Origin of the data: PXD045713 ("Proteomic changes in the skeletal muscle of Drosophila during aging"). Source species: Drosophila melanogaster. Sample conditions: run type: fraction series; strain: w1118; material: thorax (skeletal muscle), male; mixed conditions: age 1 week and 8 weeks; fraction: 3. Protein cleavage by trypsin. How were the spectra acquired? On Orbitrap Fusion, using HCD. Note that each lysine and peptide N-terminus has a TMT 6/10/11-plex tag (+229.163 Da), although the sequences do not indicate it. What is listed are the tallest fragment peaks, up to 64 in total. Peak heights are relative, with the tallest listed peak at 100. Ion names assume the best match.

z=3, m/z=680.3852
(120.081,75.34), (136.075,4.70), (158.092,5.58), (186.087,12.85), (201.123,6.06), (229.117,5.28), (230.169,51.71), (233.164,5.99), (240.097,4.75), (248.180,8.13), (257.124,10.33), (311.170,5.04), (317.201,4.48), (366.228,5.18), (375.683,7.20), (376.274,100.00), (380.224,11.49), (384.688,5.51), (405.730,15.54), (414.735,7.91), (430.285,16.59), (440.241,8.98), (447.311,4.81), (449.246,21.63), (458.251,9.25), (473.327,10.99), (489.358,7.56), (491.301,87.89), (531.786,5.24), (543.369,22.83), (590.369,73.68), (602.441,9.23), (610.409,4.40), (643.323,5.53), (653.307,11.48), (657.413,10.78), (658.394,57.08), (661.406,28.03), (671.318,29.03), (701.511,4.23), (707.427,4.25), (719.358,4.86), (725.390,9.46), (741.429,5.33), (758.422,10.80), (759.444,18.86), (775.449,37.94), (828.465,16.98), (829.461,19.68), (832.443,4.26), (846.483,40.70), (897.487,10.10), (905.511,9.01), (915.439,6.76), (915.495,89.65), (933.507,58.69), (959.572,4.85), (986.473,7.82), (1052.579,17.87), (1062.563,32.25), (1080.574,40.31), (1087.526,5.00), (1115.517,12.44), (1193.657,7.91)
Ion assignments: 376.27 (y1 +K), 491.30 (y2 +D), 590.37 (y3 +V), 661.41 (y4 +A), 775.45 (y5 +N), 959.57 (y7 +IA), 317.20 (b1 +S), 430.29 (b2 +I), 543.37 (b3 +L), 658.39 (b4 +D), 759.44 (b5 +T), 933.51 (b7 +SS), 1080.57 (b8 +F), 1193.66 (b9 +I), 758.42 (y5-NH3), 829.46 (y6-NH3), 741.43 (b5-H2O), 828.47 (b6-H2O), 915.50 (b7-H2O), 1062.56 (b8-H2O), 905.51 (a7), 1052.58 (a8), 158.09 (int. AN-CO), 186.09 (int. AN), 201.12 (int. LD-CO), 229.12 (int. LD), 257.12 (int. ANA), 120.08 (imm. F), 230.17 (cleaved tag)
Call: SILDTSSFIANAVDK - near certain, 99%
PTMs: only the fixed ones
Formula: C85[13C]8H153N19[15N]2O29
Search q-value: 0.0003
From protein: phosphatidylinositol-3,5-bisphosphate 3-phosphatase (Mtmr6, Q8MLR7)
Protein's organism: Drosophila melanogaster
Residues whose order the peaks leave open: none